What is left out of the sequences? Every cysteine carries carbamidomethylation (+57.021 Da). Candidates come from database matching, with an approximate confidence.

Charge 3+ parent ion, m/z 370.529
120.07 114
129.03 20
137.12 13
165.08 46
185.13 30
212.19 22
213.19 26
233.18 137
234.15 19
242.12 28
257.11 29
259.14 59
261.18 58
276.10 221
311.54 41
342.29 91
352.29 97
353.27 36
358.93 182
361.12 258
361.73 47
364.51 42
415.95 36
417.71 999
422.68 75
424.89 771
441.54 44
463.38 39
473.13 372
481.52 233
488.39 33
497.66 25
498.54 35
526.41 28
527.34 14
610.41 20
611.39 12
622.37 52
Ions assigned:
F immonium 120.07
y1 185.13
y2 242.12
b2-NH3 259.14
b2 276.10
y6-H2O^2 352.29
y7^2 417.71
b8^2 463.38
y8^2 481.52
b4 488.39
y5 622.37
Interpretation: FQIVNEHGR[Label:13C(6)15N(4)]
ID confidence: 99%
Close rivals: nothing close
Chemical formula: C42[13C]6H74N12[15N]4O14
Calculated monoisotopic mass: 1108.5653 Da
From protein: Uncharacterized protein (NWMN_2002, A0A0H3K9L8)
Location: 30-38
Taxon: Staphylococcus aureus
Measured neutral mass: 1108.565 Da
Residues the ladder does not order: I3-V4, N5-H7

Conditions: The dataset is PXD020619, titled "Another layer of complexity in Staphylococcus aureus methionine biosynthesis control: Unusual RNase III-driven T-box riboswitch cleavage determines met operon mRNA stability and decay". The specimen is from Staphylococcus aureus subsp. aureus str. Newman. Sample details: strain: Newman; material: cells; medium: chemically defined medium without methionine; treatment: methionine addition after methionine deprivation; dose: 10 mM methionine. The digest was prepared with trypsin. Fragments were measured at unit resolution, so match them within 0.5 m/z.